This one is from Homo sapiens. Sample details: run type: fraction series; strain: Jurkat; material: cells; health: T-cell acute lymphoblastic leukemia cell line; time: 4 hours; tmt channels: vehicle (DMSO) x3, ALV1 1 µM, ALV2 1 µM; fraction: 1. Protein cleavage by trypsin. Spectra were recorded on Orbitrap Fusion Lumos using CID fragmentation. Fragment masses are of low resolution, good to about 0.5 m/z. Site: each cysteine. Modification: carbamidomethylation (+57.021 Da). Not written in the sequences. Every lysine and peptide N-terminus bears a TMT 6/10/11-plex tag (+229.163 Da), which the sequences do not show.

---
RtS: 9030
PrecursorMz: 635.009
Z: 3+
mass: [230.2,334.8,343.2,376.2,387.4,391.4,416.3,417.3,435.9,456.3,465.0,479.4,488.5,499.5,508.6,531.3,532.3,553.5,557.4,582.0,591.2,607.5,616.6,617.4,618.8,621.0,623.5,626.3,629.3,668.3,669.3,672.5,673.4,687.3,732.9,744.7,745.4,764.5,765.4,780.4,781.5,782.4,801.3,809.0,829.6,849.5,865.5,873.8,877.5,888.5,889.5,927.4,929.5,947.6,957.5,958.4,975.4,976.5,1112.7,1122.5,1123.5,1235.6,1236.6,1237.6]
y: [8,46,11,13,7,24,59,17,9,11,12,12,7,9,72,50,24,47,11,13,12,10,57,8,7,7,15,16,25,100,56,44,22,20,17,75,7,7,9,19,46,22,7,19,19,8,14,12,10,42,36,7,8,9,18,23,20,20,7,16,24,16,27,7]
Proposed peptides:
1. LITDTDSFLHDAGLR: 99%
Modifications: only the fixed ones; Formula: C81[13C]4H136N21[15N]O27; Theoretical neutral mass: 1902.0050 Da; Matched intensity: 67%; Protein match: Microtubule cross-linking factor 1 (MTCL1, Q9Y4B5); Position in protein: 831-845; Protein's organism: Homo sapiens; Neutral mass: 1902.005 Da
Interpreted peaks:
ion	m/z
y6 2+	334.8
b1	343.2
b5 2+	387.4
y7 2+	391.4
y4	416.3
y4 isotope	417.3
b2	456.3
y8 2+	465.0
b7-H2O 2+	479.4
b7 2+	488.5
y9 2+	508.6
y5	531.3
b3	557.4
y11 2+	616.6
b9 2+	618.8
p-H2O 3+	629.3
y6	668.3
y6 isotope	669.3
b4	672.5
b4 isotope	673.4
b10 2+	687.3
b11 2+	744.7
a5	745.4
b12 2+	780.4
y7	781.5
y7 isotope	782.4
b6	888.5
b7-H2O	957.5
b7	975.4
y10-H2O	1112.7
b8	1122.5
b9	1235.6